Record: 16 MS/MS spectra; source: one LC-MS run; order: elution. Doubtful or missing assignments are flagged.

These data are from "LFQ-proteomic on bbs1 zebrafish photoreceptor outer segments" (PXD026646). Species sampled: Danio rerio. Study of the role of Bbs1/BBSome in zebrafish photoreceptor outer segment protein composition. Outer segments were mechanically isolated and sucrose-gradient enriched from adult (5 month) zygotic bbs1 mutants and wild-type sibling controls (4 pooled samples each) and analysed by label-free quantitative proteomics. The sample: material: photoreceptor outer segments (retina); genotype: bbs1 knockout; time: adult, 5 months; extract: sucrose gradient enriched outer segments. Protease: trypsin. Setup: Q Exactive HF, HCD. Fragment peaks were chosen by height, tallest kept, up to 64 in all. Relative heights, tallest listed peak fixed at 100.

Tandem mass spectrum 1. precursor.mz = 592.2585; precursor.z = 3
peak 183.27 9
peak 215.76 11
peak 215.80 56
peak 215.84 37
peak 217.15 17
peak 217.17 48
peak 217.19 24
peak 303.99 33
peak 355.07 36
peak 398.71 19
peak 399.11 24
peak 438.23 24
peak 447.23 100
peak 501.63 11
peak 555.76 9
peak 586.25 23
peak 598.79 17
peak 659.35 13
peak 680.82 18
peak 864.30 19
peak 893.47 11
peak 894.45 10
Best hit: QDGDYSTDPHSRPGDK [0.90]
Error: -1.0 ppm; Backbone bonds with an ion: 4 of 15; Protein: 2-oxoadipate dehydrogenase complex component E1 (dhtkd1, Q5PRA2)
Fragment annotation:
peak 183.27 9 ?
peak 215.76 11 ?
peak 215.80 56 ?
peak 215.84 37 ?
peak 217.15 17 ?
peak 217.17 48 ?
peak 217.19 24 ?
peak 303.99 33 ?
peak 355.07 36 ?
peak 398.71 19 y7²⁺
peak 399.11 24 b4-NH3
peak 438.23 24 y8-H2O²⁺
peak 447.23 100 y8²⁺
peak 501.63 11 ?
peak 555.76 9 ?
peak 586.25 23 parent-H2O³⁺
peak 598.79 17 y11²⁺
peak 659.35 13 y6
peak 680.82 18 ?
peak 864.30 19 b8-H2O
peak 893.47 11 ?
peak 894.45 10 ?

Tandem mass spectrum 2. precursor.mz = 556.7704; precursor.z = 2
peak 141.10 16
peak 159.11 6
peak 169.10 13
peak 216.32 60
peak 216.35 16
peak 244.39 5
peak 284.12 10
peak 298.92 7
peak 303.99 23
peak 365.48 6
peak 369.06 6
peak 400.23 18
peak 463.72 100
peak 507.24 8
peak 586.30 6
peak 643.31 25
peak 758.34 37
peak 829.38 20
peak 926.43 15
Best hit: VSPADGGEPQR [0.99]
Error: +0.4 ppm; Backbone bonds with an ion: 7 of 10; Protein: Phenylalanine--tRNA ligase beta subunit (farsb, Q5RKM6)
Fragment annotation:
peak 141.10 16 ?
peak 159.11 6 a2
peak 169.10 13 b2-H2O
peak 216.32 60 ?
peak 216.35 16 ?
peak 244.39 5 ?
peak 284.12 10 int(PAD)
peak 298.92 7 ?
peak 303.99 23 ?
peak 365.48 6 ?
peak 369.06 6 ?
peak 400.23 18 y3
peak 463.72 100 y9²⁺
peak 507.24 8 y10²⁺
peak 586.30 6 y5
peak 643.31 25 y6
peak 758.34 37 y7
peak 829.38 20 y8
peak 926.43 15 y9

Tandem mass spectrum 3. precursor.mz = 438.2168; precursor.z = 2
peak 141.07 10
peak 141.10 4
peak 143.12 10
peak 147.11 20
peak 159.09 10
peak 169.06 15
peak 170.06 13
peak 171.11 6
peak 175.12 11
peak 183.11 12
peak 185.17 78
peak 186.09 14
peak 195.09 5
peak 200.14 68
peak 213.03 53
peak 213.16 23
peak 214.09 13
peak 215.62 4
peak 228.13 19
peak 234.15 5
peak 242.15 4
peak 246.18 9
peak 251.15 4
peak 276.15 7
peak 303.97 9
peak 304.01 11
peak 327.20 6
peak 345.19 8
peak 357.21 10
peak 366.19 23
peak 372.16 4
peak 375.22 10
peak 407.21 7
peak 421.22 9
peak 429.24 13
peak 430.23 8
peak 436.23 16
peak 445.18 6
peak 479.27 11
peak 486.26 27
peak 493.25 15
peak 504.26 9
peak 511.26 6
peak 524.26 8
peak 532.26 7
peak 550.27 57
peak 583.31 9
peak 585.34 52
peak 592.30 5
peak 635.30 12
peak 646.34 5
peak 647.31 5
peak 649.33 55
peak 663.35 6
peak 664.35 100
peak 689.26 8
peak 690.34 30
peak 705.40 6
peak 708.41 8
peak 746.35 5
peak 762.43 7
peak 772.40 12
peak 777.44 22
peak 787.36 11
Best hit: ANWEEVK [0.98]
Error: +0.6 ppm; Backbone bonds with an ion: 5 of 6; Protein: Retinoid isomerohydrolase (rpe65a, Q6PBW5)
Fragment annotation:
peak 141.07 10 ?
peak 141.10 4 ?
peak 143.12 10 ?
peak 147.11 20 y1
peak 159.09 10 imm. W
peak 169.06 15 b2-NH3
peak 170.06 13 ?
peak 171.11 6 ?
peak 175.12 11 ?
peak 183.11 12 ?
peak 185.17 78 ?
peak 186.09 14 b2
peak 195.09 5 ?
peak 200.14 68 ?
peak 213.03 53 ?
peak 213.16 23 ?
peak 214.09 13 ?
peak 215.62 4 ?
peak 228.13 19 ?
peak 234.15 5 ?
peak 242.15 4 ?
peak 246.18 9 y2
peak 251.15 4 ?
peak 276.15 7 ?
peak 303.97 9 ?
peak 304.01 11 ?
peak 327.20 6 ?
peak 345.19 8 ?
peak 357.21 10 y3-H2O
peak 366.19 23 ?
peak 372.16 4 b3
peak 375.22 10 y3
peak 407.21 7 ?
peak 421.22 9 ?
peak 429.24 13 ?
peak 430.23 8 ?
peak 436.23 16 ?
peak 445.18 6 ?
peak 479.27 11 ?
peak 486.26 27 ?
peak 493.25 15 ?
peak 504.26 9 y4
peak 511.26 6 ?
peak 524.26 8 ?
peak 532.26 7 ?
peak 550.27 57 ?
peak 583.31 9 ?
peak 585.34 52 ?
peak 592.30 5 ?
peak 635.30 12 ?
peak 646.34 5 ?
peak 647.31 5 ?
peak 649.33 55 ?
peak 663.35 6 ?
peak 664.35 100 ?
peak 689.26 8 ?
peak 690.34 30 y5
peak 705.40 6 ?
peak 708.41 8 ?
peak 746.35 5 ?
peak 762.43 7 ?
peak 772.40 12 ?
peak 777.44 22 ?
peak 787.36 11 y6-NH3

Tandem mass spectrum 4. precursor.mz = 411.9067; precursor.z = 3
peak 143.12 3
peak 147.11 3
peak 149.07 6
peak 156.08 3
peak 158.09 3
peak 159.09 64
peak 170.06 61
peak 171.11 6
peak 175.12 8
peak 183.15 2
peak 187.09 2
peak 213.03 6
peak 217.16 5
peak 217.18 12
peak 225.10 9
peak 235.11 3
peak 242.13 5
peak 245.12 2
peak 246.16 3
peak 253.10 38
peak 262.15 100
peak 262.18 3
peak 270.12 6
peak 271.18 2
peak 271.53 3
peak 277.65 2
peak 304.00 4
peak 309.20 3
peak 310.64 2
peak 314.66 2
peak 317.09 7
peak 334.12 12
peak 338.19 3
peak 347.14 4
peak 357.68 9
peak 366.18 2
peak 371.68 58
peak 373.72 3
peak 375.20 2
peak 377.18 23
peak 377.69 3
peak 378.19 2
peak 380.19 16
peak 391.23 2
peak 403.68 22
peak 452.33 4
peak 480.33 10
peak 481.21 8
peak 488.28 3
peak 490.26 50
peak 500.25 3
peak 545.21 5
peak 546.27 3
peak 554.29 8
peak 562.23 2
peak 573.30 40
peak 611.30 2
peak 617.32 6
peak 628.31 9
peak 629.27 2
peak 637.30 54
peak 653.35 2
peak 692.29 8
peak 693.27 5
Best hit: RIPLHELEAR [0.90]
Error: -0.6 ppm; Backbone bonds with an ion: 6 of 9; Protein: Mitochondrial-processing peptidase subunit beta (pmpcb, Q5EB15)
Fragment annotation:
peak 143.12 3 ?
peak 147.11 3 ?
peak 149.07 6 ?
peak 156.08 3 ?
peak 158.09 3 y1-NH3
peak 159.09 64 ?
peak 170.06 61 ?
peak 171.11 6 ?
peak 175.12 8 y1
peak 183.15 2 ?
peak 187.09 2 ?
peak 213.03 6 ?
peak 217.16 5 ?
peak 217.18 12 ?
peak 225.10 9 ?
peak 235.11 3 ?
peak 242.13 5 ?
peak 245.12 2 ?
peak 246.16 3 y2
peak 253.10 38 ?
peak 262.15 100 ?
peak 262.18 3 ?
peak 270.12 6 ?
peak 271.18 2 ?
peak 271.53 3 ?
peak 277.65 2 ?
peak 304.00 4 ?
peak 309.20 3 b5²⁺
peak 310.64 2 ?
peak 314.66 2 ?
peak 317.09 7 ?
peak 334.12 12 ?
peak 338.19 3 ?
peak 347.14 4 ?
peak 357.68 9 ?
peak 366.18 2 ?
peak 371.68 58 ?
peak 373.72 3 b6²⁺
peak 375.20 2 y3
peak 377.18 23 ?
peak 377.69 3 y6²⁺
peak 378.19 2 ?
peak 380.19 16 ?
peak 391.23 2 ?
peak 403.68 22 ?
peak 452.33 4 a4
peak 480.33 10 b4
peak 481.21 8 ?
peak 488.28 3 y4
peak 490.26 50 ?
peak 500.25 3 ?
peak 545.21 5 ?
peak 546.27 3 ?
peak 554.29 8 ?
peak 562.23 2 ?
peak 573.30 40 ?
peak 611.30 2 ?
peak 617.32 6 y5
peak 628.31 9 ?
peak 629.27 2 ?
peak 637.30 54 ?
peak 653.35 2 ?
peak 692.29 8 ?
peak 693.27 5 ?

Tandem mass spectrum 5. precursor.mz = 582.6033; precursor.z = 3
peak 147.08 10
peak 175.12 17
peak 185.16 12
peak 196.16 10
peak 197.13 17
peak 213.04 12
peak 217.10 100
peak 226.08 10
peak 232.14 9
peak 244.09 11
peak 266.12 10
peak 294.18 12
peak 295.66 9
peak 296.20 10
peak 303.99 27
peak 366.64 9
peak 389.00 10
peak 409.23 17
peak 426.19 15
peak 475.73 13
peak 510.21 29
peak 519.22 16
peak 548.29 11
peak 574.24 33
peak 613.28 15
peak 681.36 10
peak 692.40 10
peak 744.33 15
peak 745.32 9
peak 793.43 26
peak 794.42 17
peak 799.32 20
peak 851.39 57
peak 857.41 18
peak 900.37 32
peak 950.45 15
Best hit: SSENGVDTVIMGM[+15.9949]PHR [0.80] / SSENGVDTVIM[+15.9949]GMPHR [0.05]
The doubt is over which residue is modified.
Protein: 2-oxoglutarate dehydrogenase complex component E1 (ogdha, A0A8M2BJT5)
Fragment annotation for the first candidate:
peak 147.08 10 a2
peak 175.12 17 y1
peak 185.16 12 ?
peak 196.16 10 ?
peak 197.13 17 ?
peak 213.04 12 ?
peak 217.10 100 ?
peak 226.08 10 ?
peak 232.14 9 ?
peak 244.09 11 ?
peak 266.12 10 ?
peak 294.18 12 ?
peak 295.66 9 ?
peak 296.20 10 ?
peak 303.99 27 ?
peak 366.64 9 ?
peak 389.00 10 ?
peak 409.23 17 y3
peak 426.19 15 ?
peak 475.73 13 ?
peak 510.21 29 ?
peak 519.22 16 ?
peak 548.29 11 ?
peak 574.24 33 b6
peak 613.28 15 ?
peak 681.36 10 ?
peak 692.40 10 ?
peak 744.33 15 y6
peak 745.32 9 ?
peak 793.43 26 ?
peak 794.42 17 ?
peak 799.32 20 ?
peak 851.39 57 ?
peak 857.41 18 y7
peak 900.37 32 ?
peak 950.45 15 ?

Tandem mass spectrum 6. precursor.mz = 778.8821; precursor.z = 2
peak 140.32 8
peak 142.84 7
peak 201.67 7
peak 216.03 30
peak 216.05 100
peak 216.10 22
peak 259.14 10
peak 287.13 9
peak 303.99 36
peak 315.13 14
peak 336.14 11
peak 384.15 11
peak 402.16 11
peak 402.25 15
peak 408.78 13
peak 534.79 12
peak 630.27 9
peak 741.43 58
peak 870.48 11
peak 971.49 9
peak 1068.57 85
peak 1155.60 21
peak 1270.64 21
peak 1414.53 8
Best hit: SAGADSPTEPLEGAVR [0.90]
Error: +1.2 ppm; Backbone bonds with an ion: 6 of 15; Protein: MICOS complex subunit MIC60 (immt, Q6PFS4)
Fragment annotation:
peak 140.32 8 ?
peak 142.84 7 ?
peak 201.67 7 ?
peak 216.03 30 ?
peak 216.05 100 ?
peak 216.10 22 b3
peak 259.14 10 a4
peak 287.13 9 b4
peak 303.99 36 ?
peak 315.13 14 int(AGAD)
peak 336.14 11 ?
peak 384.15 11 b5-H2O
peak 402.16 11 b5
peak 402.25 15 y4
peak 408.78 13 ?
peak 534.79 12 y10²⁺
peak 630.27 9 ?
peak 741.43 58 y7
peak 870.48 11 ?
peak 971.49 9 ?
peak 1068.57 85 y10
peak 1155.60 21 y11
peak 1270.64 21 y12
peak 1414.53 8 ?

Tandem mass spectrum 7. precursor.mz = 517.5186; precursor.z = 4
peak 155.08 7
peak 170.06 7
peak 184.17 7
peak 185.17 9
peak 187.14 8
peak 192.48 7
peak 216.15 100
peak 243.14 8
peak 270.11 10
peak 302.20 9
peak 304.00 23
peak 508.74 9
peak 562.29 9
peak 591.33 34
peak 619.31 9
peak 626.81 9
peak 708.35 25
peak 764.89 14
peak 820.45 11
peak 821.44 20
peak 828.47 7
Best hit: GPDGVILYELHSRPEQEK [0.90]
Error: +1.0 ppm; Backbone bonds with an ion: 7 of 17; Protein: Dynactin subunit 2 (dctn2, Q7T3H1)
Fragment annotation:
peak 155.08 7 b2
peak 170.06 7 ?
peak 184.17 7 ?
peak 185.17 9 ?
peak 187.14 8 ?
peak 192.48 7 ?
peak 216.15 100 ?
peak 243.14 8 ?
peak 270.11 10 b3
peak 302.20 9 ?
peak 304.00 23 ?
peak 508.74 9 ?
peak 562.29 9 y9²⁺
peak 591.33 34 ?
peak 619.31 9 ?
peak 626.81 9 y10²⁺
peak 708.35 25 y11²⁺
peak 764.89 14 y12²⁺
peak 820.45 11 ?
peak 821.44 20 y13²⁺
peak 828.47 7 ?

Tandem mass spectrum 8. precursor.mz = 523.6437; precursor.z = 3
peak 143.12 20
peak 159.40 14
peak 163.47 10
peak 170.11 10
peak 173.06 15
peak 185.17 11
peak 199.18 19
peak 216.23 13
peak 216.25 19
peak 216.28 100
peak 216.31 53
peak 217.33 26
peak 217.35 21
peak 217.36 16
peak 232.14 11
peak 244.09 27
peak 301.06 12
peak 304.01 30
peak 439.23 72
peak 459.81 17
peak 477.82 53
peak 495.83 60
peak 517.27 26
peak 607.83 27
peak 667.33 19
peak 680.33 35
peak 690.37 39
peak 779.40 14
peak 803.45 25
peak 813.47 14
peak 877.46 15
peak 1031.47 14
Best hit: LIKPPIQVYGVEGR [0.90]
Error: +0.4 ppm; Backbone bonds with an ion: 5 of 13; Protein: ATP synthase peripheral stalk subunit OSCP, mitochondrial (atp5po, Q6DRD1)
Fragment annotation:
peak 143.12 20 ?
peak 159.40 14 ?
peak 163.47 10 ?
peak 170.11 10 ?
peak 173.06 15 ?
peak 185.17 11 ?
peak 199.18 19 a2
peak 216.23 13 ?
peak 216.25 19 ?
peak 216.28 100 ?
peak 216.31 53 ?
peak 217.33 26 ?
peak 217.35 21 ?
peak 217.36 16 ?
peak 232.14 11 y2
peak 244.09 27 ?
peak 301.06 12 ?
peak 304.01 30 ?
peak 439.23 72 ?
peak 459.81 17 ?
peak 477.82 53 ?
peak 495.83 60 ?
peak 517.27 26 y5
peak 607.83 27 y11²⁺
peak 667.33 19 ?
peak 680.33 35 y6
peak 690.37 39 ?
peak 779.40 14 y7
peak 803.45 25 ?
peak 813.47 14 ?
peak 877.46 15 ?
peak 1031.47 14 ?

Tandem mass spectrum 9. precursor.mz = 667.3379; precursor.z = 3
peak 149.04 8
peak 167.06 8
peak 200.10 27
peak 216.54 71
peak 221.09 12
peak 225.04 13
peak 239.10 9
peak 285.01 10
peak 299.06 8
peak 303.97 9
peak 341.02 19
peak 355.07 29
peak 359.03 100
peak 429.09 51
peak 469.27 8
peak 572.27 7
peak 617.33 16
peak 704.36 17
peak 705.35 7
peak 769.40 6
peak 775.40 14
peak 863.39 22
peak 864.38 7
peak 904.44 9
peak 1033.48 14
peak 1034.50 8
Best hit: AQIGVIEGAQEEASPELMK [0.90]
Error: -0.7 ppm; Backbone bonds with an ion: 7 of 18; Protein: Villin-like protein isoform X1 (vill, A0A8M9P642)
Fragment annotation:
peak 149.04 8 ?
peak 167.06 8 ?
peak 200.10 27 b2
peak 216.54 71 ?
peak 221.09 12 ?
peak 225.04 13 ?
peak 239.10 9 ?
peak 285.01 10 ?
peak 299.06 8 ?
peak 303.97 9 ?
peak 341.02 19 ?
peak 355.07 29 ?
peak 359.03 100 ?
peak 429.09 51 ?
peak 469.27 8 b5
peak 572.27 7 y10-H2O²⁺
peak 617.33 16 y5
peak 704.36 17 y6
peak 705.35 7 ?
peak 769.40 6 ?
peak 775.40 14 y7
peak 863.39 22 ?
peak 864.38 7 ?
peak 904.44 9 y8
peak 1033.48 14 y9
peak 1034.50 8 ?

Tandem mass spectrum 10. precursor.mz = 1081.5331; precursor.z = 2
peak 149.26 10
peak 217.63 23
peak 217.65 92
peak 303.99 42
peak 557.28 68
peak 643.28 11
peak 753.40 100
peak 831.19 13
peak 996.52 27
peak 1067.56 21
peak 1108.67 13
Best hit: VETIGDAYM[+15.9949]VASGVPVPNGNR [0.60] / none of these [0.40]
Fragment annotation:
peak 149.26 10 ?
peak 217.63 23 ?
peak 217.65 92 ?
peak 303.99 42 ?
peak 557.28 68 y5
peak 643.28 11 ?
peak 753.40 100 y7
peak 831.19 13 ?
peak 996.52 27 y10
peak 1067.56 21 y11
peak 1108.67 13 ?

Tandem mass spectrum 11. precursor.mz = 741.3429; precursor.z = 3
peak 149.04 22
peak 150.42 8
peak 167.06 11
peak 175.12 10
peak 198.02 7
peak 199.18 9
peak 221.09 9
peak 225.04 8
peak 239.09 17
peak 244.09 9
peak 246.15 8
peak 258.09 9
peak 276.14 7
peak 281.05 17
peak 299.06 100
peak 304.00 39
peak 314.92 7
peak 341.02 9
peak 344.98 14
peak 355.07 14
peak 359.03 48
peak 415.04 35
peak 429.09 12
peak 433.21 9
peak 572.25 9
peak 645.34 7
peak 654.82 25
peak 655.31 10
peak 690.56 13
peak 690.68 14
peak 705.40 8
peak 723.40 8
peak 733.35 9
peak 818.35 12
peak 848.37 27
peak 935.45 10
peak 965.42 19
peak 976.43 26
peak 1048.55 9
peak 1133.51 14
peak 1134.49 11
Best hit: AYHMLSDFPAIQDQETEAR [0.90]
Error: -1.8 ppm; Backbone bonds with an ion: 8 of 18; Protein: Protein-serine/threonine kinase (bckdk, B0R159)
Fragment annotation:
peak 149.04 22 ?
peak 150.42 8 ?
peak 167.06 11 ?
peak 175.12 10 y1
peak 198.02 7 ?
peak 199.18 9 ?
peak 221.09 9 ?
peak 225.04 8 ?
peak 239.09 17 ?
peak 244.09 9 ?
peak 246.15 8 y2
peak 258.09 9 ?
peak 276.14 7 ?
peak 281.05 17 ?
peak 299.06 100 ?
peak 304.00 39 ?
peak 314.92 7 ?
peak 341.02 9 ?
peak 344.98 14 ?
peak 355.07 14 ?
peak 359.03 48 ?
peak 415.04 35 ?
peak 429.09 12 ?
peak 433.21 9 ?
peak 572.25 9 ?
peak 645.34 7 ?
peak 654.82 25 ?
peak 655.31 10 ?
peak 690.56 13 ?
peak 690.68 14 ?
peak 705.40 8 ?
peak 723.40 8 ?
peak 733.35 9 y6
peak 818.35 12 b7
peak 848.37 27 y7
peak 935.45 10 ?
peak 965.42 19 b8
peak 976.43 26 y8
peak 1048.55 9 ?
peak 1133.51 14 b10
peak 1134.49 11 ?

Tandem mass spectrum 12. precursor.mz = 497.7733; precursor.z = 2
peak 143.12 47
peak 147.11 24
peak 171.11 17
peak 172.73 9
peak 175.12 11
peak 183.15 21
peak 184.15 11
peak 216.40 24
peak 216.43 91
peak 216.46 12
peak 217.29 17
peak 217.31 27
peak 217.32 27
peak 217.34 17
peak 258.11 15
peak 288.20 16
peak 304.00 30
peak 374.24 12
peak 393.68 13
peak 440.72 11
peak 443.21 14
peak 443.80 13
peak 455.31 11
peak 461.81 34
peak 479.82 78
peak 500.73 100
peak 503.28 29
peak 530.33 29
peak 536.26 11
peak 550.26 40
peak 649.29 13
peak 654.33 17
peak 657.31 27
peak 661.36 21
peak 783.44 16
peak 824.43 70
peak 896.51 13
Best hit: AVYMLELR [0.99]
Error: +0.3 ppm; Backbone bonds with an ion: 5 of 7; Protein: Iron-sulfur cluster co-chaperone protein HscB (hscb, B0V1J6)
Fragment annotation:
peak 143.12 47 a2
peak 147.11 24 ?
peak 171.11 17 b2
peak 172.73 9 ?
peak 175.12 11 y1
peak 183.15 21 ?
peak 184.15 11 ?
peak 216.40 24 ?
peak 216.43 91 ?
peak 216.46 12 ?
peak 217.29 17 ?
peak 217.31 27 ?
peak 217.32 27 ?
peak 217.34 17 ?
peak 258.11 15 ?
peak 288.20 16 y2
peak 304.00 30 ?
peak 374.24 12 ?
peak 393.68 13 ?
peak 440.72 11 ?
peak 443.21 14 ?
peak 443.80 13 ?
peak 455.31 11 ?
peak 461.81 34 ?
peak 479.82 78 ?
peak 500.73 100 ?
peak 503.28 29 ?
peak 530.33 29 y4
peak 536.26 11 ?
peak 550.26 40 ?
peak 649.29 13 ?
peak 654.33 17 ?
peak 657.31 27 ?
peak 661.36 21 y5
peak 783.44 16 ?
peak 824.43 70 y6
peak 896.51 13 ?

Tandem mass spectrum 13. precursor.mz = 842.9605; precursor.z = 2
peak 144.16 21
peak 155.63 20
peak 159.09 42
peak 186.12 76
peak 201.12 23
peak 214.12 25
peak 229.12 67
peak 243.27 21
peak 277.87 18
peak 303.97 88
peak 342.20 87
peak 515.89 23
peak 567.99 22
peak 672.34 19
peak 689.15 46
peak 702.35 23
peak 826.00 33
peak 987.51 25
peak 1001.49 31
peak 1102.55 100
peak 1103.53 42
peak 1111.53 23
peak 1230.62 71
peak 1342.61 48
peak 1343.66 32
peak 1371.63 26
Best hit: DILLKDELEEIQAR [0.90]
Error: +1.3 ppm; Backbone bonds with an ion: 4 of 13; Protein: NADH-cytochrome b5 reductase (cyb5r1, Q7ZVF8)
Fragment annotation:
peak 144.16 21 ?
peak 155.63 20 ?
peak 159.09 42 ?
peak 186.12 76 ?
peak 201.12 23 a2
peak 214.12 25 ?
peak 229.12 67 b2
peak 243.27 21 ?
peak 277.87 18 ?
peak 303.97 88 ?
peak 342.20 87 b3
peak 515.89 23 ?
peak 567.99 22 ?
peak 672.34 19 ?
peak 689.15 46 ?
peak 702.35 23 ?
peak 826.00 33 ?
peak 987.51 25 y8
peak 1001.49 31 ?
peak 1102.55 100 ?
peak 1103.53 42 ?
peak 1111.53 23 ?
peak 1230.62 71 y10
peak 1342.61 48 ?
peak 1343.66 32 ?
peak 1371.63 26 ?

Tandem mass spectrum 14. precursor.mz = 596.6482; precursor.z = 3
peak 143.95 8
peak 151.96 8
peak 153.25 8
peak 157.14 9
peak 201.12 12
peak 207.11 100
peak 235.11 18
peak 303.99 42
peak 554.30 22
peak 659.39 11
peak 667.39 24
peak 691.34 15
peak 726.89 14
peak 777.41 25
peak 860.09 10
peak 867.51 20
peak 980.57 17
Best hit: SFTGATNELSILHELR [0.90]
Error: +0.8 ppm; Backbone bonds with an ion: 6 of 15; Protein: Heme-binding protein soul3 (soul3, A0A8M1NAK1)
Fragment annotation:
peak 143.95 8 ?
peak 151.96 8 ?
peak 153.25 8 ?
peak 157.14 9 ?
peak 201.12 12 int(LS)
peak 207.11 100 a2
peak 235.11 18 b2
peak 303.99 42 ?
peak 554.30 22 y4
peak 659.39 11 ?
peak 667.39 24 y5
peak 691.34 15 ?
peak 726.89 14 y13²⁺
peak 777.41 25 y14²⁺
peak 860.09 10 ?
peak 867.51 20 y7
peak 980.57 17 y8

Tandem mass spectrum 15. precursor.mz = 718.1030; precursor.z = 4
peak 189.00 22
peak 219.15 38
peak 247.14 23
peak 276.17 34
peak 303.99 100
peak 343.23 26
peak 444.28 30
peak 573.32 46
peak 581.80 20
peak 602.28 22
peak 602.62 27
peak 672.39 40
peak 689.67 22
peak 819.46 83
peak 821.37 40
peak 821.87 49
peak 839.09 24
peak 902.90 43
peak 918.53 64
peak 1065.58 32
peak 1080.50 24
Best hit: FKPSYVHSFGM[+15.9949]TENYFVFVETPVK [0.90]
Error: -0.1 ppm; Backbone bonds with an ion: 9 of 23; Protein: Retinoid isomerohydrolase (rpe65a, Q6PBW5)
Fragment annotation:
peak 189.00 22 ?
peak 219.15 38 int(FV-CO)
peak 247.14 23 int(FV)
peak 276.17 34 b2
peak 303.99 100 ?
peak 343.23 26 y3
peak 444.28 30 y4
peak 573.32 46 y5
peak 581.80 20 ?
peak 602.28 22 b15³⁺
peak 602.62 27 ?
peak 672.39 40 y6
peak 689.67 22 ?
peak 819.46 83 y7
peak 821.37 40 b14²⁺
peak 821.87 49 b14²⁺+i
peak 839.09 24 ?
peak 902.90 43 b15²⁺
peak 918.53 64 y8
peak 1065.58 32 ?
peak 1080.50 24 ?

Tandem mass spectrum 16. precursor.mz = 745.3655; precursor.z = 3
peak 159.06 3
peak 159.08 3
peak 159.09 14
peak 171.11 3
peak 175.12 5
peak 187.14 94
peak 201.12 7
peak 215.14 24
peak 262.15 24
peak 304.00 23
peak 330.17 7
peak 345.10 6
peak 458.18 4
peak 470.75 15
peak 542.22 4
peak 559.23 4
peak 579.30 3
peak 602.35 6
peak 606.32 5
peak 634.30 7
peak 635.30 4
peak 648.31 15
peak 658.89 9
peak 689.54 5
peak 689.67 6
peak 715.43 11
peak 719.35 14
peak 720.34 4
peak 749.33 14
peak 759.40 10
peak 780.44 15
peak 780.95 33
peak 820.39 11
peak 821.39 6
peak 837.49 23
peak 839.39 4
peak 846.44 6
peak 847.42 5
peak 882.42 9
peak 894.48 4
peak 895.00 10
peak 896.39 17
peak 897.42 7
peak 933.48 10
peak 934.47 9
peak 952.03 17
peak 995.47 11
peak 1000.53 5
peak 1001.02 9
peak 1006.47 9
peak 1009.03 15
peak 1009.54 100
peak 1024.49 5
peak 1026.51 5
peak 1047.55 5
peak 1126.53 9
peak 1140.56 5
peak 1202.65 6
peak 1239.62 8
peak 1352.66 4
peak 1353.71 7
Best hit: VSMELGGHAPFIVFDSADVDK [0.90]
Error: +1.0 ppm; Backbone bonds with an ion: 7 of 20; Protein: Succinate-semialdehyde dehydrogenase (aldh5a1, A0A0R4IIB7)
Fragment annotation:
peak 159.06 3 ?
peak 159.08 3 ?
peak 159.09 14 ?
peak 171.11 3 ?
peak 175.12 5 ?
peak 187.14 94 ?
peak 201.12 7 ?
peak 215.14 24 ?
peak 262.15 24 ?
peak 304.00 23 ?
peak 330.17 7 ?
peak 345.10 6 ?
peak 458.18 4 ?
peak 470.75 15 ?
peak 542.22 4 ?
peak 559.23 4 ?
peak 579.30 3 ?
peak 602.35 6 ?
peak 606.32 5 ?
peak 634.30 7 y6
peak 635.30 4 ?
peak 648.31 15 ?
peak 658.89 9 ?
peak 689.54 5 ?
peak 689.67 6 ?
peak 715.43 11 ?
peak 719.35 14 ?
peak 720.34 4 ?
peak 749.33 14 y7
peak 759.40 10 ?
peak 780.44 15 ?
peak 780.95 33 ?
peak 820.39 11 ?
peak 821.39 6 ?
peak 837.49 23 ?
peak 839.39 4 ?
peak 846.44 6 ?
peak 847.42 5 ?
peak 882.42 9 b9
peak 894.48 4 ?
peak 895.00 10 ?
peak 896.39 17 y8
peak 897.42 7 ?
peak 933.48 10 ?
peak 934.47 9 ?
peak 952.03 17 ?
peak 995.47 11 y9
peak 1000.53 5 ?
peak 1001.02 9 ?
peak 1006.47 9 ?
peak 1009.03 15 ?
peak 1009.54 100 ?
peak 1024.49 5 y19²⁺
peak 1026.51 5 ?
peak 1047.55 5 ?
peak 1126.53 9 b11
peak 1140.56 5 ?
peak 1202.65 6 ?
peak 1239.62 8 b12
peak 1352.66 4 y12
peak 1353.71 7 ?
Probable second peptide in the scan: VSDQLETAVTLAWTAGSNNTR/3 at m/z 745.37, with y1 175.12, y6 648.31, y7 719.35, y8 820.39, y9 1006.47